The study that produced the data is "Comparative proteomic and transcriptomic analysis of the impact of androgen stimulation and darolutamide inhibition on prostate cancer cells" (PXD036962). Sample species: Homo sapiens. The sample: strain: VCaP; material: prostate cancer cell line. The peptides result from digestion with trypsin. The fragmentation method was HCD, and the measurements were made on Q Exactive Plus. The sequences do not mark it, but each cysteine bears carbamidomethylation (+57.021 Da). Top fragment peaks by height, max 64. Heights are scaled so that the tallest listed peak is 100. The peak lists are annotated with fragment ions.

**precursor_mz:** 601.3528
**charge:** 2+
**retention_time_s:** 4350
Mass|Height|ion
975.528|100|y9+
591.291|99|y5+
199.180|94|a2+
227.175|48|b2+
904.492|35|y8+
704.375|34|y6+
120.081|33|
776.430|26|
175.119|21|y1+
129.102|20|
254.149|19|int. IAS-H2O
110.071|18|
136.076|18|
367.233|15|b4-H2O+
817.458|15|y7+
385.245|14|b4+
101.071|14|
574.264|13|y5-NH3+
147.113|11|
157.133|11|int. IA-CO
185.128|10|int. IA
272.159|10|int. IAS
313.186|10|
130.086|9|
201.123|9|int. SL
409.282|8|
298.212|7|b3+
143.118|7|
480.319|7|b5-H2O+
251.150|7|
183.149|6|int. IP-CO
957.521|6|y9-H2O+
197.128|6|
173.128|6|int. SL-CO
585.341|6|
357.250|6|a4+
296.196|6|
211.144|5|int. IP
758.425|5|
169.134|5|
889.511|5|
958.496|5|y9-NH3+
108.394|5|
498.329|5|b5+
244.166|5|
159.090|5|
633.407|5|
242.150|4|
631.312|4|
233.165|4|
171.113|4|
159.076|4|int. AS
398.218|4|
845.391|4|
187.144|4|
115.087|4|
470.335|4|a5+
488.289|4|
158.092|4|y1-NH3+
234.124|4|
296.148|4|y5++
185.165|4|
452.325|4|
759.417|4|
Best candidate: LIASLIPMTSR
Match probability: 0.99
Error: +0.8 ppm
Explained intensity: 68%
Bonds covered: 6 of 10
Protein: Transmembrane channel-like protein 5 (TMC5, Q6UXY8)
Order taken from the database: P7-S10